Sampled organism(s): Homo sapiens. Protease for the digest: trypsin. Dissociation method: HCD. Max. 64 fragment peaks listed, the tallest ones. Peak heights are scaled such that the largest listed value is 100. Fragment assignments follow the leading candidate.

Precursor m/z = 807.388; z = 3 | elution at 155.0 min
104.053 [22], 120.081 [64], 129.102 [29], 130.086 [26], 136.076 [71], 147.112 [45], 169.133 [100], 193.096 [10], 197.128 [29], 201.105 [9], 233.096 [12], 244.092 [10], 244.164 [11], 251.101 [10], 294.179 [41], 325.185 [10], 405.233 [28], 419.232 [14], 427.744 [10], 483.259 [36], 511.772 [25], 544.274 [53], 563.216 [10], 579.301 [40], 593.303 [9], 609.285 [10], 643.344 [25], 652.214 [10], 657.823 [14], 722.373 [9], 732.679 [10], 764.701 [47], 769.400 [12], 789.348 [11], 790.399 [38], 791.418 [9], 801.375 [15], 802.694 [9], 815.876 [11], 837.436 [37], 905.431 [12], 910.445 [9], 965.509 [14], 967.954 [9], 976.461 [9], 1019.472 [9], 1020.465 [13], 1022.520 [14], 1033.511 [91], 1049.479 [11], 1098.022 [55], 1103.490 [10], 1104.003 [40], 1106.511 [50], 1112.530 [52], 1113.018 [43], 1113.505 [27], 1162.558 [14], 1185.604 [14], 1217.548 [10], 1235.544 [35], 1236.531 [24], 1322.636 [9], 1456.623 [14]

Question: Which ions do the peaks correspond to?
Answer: y1 at 147.112; y2 at 294.179; y4 at 544.274; y5 at 643.344; y6 at 790.399; y7 at 905.431; y8 at 1019.472; y9 at 1106.511; y10 at 1235.544; y18^2 at 1112.530; b2 at 197.128; b3 at 325.185; b7^2 at 419.232; b8 at 965.509; b8^2 at 483.259; b9 at 1022.520; b9^2 at 511.772; b10 at 1185.604; b10^2 at 593.303; b11^2 at 657.823; b14^2 at 815.876; y1-18 at 129.102; y1-17 at 130.086; y10-18 at 1217.548; y10-18^2 at 609.285; y18-17^2 at 1104.003; a2 at 169.133; parent-18^3 at 801.375; int SY at 251.101; F immonium at 120.081; Y immonium at 136.076

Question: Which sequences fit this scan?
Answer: PVQNRELQGYESNDFVSYFK
Conf.: 0.99